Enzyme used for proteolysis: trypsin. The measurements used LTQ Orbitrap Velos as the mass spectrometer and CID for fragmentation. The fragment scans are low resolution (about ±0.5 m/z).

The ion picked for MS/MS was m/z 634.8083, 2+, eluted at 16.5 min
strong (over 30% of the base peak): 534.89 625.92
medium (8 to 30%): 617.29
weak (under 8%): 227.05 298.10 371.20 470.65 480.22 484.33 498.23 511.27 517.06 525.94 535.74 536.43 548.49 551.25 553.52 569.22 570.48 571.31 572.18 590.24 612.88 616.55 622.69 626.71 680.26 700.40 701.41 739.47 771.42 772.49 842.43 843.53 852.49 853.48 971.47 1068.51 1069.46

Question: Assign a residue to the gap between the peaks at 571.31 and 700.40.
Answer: The gap is 129.09, which matches glutamate (E), residue mass 129.04.

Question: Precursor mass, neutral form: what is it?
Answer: The calculation (m/z − 1.00728) × 2 returns 1267.602 Da.

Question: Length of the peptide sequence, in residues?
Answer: Its length is 12 residues.

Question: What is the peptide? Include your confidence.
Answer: EAPEAAESISHK (0.99)

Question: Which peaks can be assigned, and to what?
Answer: b3 = 298.10; y3 = 371.20; b5-18 = 480.22; y4 = 484.33; b5 = 498.23; y10-18(2+) = 525.94; y10(2+) = 534.89; b6-18 = 551.25; b6 = 569.22; y11(2+) = 570.48; y5 = 571.31; y5 13C = 572.18; prec-18(2+) = 625.92; b7-18 = 680.26; y6 = 700.40; y6 13C = 701.41; y7 = 771.42; y7 13C = 772.49; y8 = 842.43; y8 13C = 843.53; y10 = 1068.51; y10 13C = 1069.46

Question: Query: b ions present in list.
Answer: b3, b5 and b6.

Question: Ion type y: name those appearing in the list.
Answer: y3, y4, y5, y6, y7, y8, y10 and y11.

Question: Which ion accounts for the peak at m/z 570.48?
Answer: m/z 570.48, ion y11(2+), the last 11 residues (APEAAESISHK), charge 2+.